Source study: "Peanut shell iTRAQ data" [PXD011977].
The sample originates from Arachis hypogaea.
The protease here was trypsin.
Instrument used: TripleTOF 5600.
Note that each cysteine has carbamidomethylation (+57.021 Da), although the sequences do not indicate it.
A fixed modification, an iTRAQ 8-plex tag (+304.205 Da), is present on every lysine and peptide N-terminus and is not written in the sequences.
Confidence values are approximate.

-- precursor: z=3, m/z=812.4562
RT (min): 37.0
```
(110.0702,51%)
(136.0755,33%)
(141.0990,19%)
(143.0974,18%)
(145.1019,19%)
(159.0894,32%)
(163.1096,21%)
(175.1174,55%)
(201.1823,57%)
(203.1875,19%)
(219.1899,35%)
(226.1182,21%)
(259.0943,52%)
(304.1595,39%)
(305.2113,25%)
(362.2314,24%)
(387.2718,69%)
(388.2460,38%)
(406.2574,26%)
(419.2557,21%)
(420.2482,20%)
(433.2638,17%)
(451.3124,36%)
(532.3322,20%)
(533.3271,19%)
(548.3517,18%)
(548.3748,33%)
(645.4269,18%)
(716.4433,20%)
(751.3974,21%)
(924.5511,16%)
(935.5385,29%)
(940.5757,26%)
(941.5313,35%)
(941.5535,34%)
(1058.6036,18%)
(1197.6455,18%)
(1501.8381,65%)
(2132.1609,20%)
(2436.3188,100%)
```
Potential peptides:
* NALSAFQQTFVVSDATK [possible]
Peak annotations: 451.31 [y1+], 419.26 [b1+], 305.21 [intact tag]